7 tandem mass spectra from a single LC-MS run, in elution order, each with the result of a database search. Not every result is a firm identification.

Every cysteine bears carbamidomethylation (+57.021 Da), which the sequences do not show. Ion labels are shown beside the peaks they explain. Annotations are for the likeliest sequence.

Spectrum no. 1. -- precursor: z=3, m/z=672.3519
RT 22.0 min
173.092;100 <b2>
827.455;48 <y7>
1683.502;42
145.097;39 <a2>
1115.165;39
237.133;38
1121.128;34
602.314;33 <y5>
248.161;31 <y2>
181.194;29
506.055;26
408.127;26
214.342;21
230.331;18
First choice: TAVGLQTTGGGSSAPKPQETK (0.60)

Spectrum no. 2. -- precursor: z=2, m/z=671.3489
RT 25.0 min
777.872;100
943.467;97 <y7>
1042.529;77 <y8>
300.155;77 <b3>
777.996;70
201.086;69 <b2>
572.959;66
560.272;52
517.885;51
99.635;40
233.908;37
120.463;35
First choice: AEVVFQHEVQR (0.90)
Intensity explained: 42% | Order not shown by the fragments: A1-E2, F5-R11

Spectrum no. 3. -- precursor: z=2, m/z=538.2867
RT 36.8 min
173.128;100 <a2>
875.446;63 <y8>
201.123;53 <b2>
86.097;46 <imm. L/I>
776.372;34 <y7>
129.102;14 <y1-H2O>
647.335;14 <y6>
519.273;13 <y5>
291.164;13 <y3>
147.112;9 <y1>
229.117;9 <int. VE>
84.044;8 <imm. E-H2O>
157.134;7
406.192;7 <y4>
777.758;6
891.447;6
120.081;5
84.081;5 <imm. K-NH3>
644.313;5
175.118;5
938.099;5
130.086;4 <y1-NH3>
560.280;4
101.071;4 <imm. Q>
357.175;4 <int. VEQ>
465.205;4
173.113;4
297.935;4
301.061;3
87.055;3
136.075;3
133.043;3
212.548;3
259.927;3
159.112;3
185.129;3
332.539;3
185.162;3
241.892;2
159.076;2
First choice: SIVEQLDGSK (0.99)
Intensity explained: 82% | Order not shown by the fragments: S1-I2, G8-S9

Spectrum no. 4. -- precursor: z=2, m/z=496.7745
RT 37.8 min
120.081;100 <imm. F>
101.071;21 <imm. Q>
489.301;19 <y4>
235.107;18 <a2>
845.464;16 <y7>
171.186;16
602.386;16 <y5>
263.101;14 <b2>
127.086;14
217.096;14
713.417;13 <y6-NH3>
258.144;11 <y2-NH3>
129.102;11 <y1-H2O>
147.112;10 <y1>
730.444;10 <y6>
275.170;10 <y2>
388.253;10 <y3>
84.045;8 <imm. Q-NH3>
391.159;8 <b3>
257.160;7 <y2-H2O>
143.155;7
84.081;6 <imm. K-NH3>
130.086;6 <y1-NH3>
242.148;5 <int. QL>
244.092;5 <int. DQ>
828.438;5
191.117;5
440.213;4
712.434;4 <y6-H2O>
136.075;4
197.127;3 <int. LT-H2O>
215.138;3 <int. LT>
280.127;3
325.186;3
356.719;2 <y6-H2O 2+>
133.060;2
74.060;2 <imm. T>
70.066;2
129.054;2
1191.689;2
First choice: FDQLTLQK (0.99)
Intensity explained: 80% | Order not shown by the fragments: none

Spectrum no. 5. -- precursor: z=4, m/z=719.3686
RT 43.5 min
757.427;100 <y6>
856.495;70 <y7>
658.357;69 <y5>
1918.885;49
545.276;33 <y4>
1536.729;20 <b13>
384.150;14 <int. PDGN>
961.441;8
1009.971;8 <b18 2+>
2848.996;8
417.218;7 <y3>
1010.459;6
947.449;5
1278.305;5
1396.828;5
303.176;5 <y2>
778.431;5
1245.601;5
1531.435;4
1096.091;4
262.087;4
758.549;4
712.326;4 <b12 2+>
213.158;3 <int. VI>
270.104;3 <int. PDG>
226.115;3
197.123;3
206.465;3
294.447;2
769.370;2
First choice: YKESAANNRPYELPDGNVVVIQNQR (0.90)
Intensity explained: 73% | Order not shown by the fragments: Y1-E12, P14-V18, Q24-R25

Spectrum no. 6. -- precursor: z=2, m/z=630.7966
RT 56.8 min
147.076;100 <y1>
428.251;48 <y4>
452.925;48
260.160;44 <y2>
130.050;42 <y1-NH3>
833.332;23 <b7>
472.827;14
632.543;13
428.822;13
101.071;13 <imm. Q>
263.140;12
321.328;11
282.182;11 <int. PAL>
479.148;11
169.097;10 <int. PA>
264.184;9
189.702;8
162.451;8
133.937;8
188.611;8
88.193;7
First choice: AQNQDEFPALQ (0.90)
Intensity explained: 63% | Order not shown by the fragments: A1-F7, P8-A9

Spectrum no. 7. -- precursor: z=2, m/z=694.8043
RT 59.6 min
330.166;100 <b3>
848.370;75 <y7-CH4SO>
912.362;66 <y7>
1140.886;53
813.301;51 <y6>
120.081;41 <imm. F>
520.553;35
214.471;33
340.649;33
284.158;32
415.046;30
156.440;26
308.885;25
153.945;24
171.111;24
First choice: (ac)-SSLFVQCM(ox)ACK (0.90)
Intensity explained: 51% | Order not shown by the fragments: S1-L3, Q6-K11

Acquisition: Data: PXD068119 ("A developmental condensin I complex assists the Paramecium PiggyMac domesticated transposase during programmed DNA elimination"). Organism of origin: Paramecium tetraurelia. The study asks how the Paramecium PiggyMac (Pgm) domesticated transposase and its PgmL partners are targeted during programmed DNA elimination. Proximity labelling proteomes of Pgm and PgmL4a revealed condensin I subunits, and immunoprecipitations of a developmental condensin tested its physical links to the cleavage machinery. Protein cleavage by trypsin. MS instrument: timsTOF Pro 2.